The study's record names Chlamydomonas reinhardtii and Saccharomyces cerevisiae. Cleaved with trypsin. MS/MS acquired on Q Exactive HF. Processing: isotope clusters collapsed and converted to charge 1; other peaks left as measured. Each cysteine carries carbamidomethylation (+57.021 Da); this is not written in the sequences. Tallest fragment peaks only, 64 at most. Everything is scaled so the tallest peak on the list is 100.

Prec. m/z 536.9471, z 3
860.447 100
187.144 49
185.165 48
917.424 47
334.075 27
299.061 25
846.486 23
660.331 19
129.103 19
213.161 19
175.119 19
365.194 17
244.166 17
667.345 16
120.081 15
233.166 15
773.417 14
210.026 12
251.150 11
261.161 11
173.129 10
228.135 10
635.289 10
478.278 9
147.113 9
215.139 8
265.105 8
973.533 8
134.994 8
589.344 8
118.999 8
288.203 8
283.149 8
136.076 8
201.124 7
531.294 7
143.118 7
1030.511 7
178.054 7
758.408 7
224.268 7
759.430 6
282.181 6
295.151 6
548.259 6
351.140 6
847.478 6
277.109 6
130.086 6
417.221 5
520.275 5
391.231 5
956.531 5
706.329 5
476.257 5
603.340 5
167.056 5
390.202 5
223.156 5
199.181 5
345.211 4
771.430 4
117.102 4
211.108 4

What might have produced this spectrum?
TINIHLPNASMNQR, 0.99

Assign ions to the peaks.
175.119 [y1], 417.221 [y3], 548.259 [y4], 635.289 [y5], 706.329 [y6], 917.424 [y8], 1030.511 [y9], 215.139 [b2], 531.294 [b10(2+)], 956.531 [b9-18], 187.144 [a2], 365.194 [internal NIH], 478.278 [internal INIH]

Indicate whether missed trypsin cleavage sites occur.
No missed sites.

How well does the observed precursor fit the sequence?
Against the calculated m/z of 536.9473, the error is -0.5 ppm.